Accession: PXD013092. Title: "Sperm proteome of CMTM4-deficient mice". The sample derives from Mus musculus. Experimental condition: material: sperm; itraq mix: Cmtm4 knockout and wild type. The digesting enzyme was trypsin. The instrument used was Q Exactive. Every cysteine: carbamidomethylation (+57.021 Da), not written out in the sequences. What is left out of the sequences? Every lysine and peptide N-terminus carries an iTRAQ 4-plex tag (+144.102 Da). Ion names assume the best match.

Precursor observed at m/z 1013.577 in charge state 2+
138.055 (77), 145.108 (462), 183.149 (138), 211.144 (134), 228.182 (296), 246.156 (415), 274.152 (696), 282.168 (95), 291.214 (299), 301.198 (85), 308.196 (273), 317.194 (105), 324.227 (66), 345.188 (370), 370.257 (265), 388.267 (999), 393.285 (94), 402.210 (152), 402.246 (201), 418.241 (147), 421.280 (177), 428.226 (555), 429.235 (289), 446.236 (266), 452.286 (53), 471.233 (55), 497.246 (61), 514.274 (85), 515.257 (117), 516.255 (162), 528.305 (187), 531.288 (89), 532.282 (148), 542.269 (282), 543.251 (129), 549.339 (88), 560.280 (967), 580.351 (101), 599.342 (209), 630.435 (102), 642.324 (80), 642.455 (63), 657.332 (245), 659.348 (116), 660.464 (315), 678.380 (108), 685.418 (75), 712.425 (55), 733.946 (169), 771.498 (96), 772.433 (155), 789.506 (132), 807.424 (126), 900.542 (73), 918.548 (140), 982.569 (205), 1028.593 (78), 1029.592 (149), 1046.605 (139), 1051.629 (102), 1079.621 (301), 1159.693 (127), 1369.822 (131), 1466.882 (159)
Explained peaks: y1 +K 291.21, y2 +P 388.27, y3 +K 660.46, y4 +E 789.51, y5 +E 918.55, y6 +Q 1046.61, y7 +I 1159.69, y7 2+ 580.35, y9 +PI 1369.82, y9 2+ 685.42, y10 +P 1466.88, y10 2+ 733.95, b1 +E 274.15, b2 +A 345.19, b3 +T 446.24, b4 +N 560.28, b5 +P 657.33, y2-H2O 370.26, y3-H2O 642.46, y4-H2O 771.50, y5-H2O 900.54, y6-H2O 1028.59, b3-H2O 428.23, b4-H2O 542.27, b4-NH3 543.25, a1 246.16, a2 317.19, a3 418.24, a4 532.28, internal-PI-CO 183.15, internal-PI 211.14, internal-PPI 308.20, internal-PII 324.23, internal-EK 402.25, internal-PPII 421.28, internal-PIIQ 452.29, internal-EEK 531.29, internal-PPIIQ 549.34, internal-QEEK 659.35, internal-PPIIQE 678.38, cleaved tag 145.11
Candidates:
  EATNPPIIQEEKPK (0.99)
Molecular formula: C82[13C]9H152N21[15N]3O27 | Calculated monoisotopic mass: 2025.1472 Da | Bond coverage: 12 of 13 | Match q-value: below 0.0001 | Measured neutral mass: 2025.139 Da | Residues whose order the peaks leave open: P6-I7